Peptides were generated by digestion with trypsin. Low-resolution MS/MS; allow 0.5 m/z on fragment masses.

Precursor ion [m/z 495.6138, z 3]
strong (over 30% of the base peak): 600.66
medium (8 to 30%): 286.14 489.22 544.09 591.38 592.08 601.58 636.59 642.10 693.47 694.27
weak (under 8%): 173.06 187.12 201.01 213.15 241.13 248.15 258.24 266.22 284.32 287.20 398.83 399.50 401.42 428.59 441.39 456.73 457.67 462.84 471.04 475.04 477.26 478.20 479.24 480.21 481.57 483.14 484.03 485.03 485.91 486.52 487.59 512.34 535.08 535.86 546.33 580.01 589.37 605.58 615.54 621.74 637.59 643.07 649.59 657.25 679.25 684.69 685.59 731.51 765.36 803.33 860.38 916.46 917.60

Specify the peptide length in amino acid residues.
12 residues long.

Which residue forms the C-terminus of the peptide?
The residue is lysine (K).

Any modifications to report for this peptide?
Nope.

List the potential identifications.
VWIFKGEILDHK
Conf.: high
Close rivals: none found

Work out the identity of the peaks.
258.24 a2
266.22 y2-H2O
284.32 y2
286.14 b2
544.09 y9++ or b9++
546.33 b4
591.38 y10-H2O++
600.66 y10++
693.47 y11++

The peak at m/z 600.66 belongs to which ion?
m/z 600.66 is y10++: the last 10 residues (IFKGEILDHK), charge 2+.

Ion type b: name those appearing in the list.
b2 and b4.

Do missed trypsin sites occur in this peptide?
The enzyme failed to cut after K5, giving a count of 1.

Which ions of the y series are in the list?
y2, y10 and y11.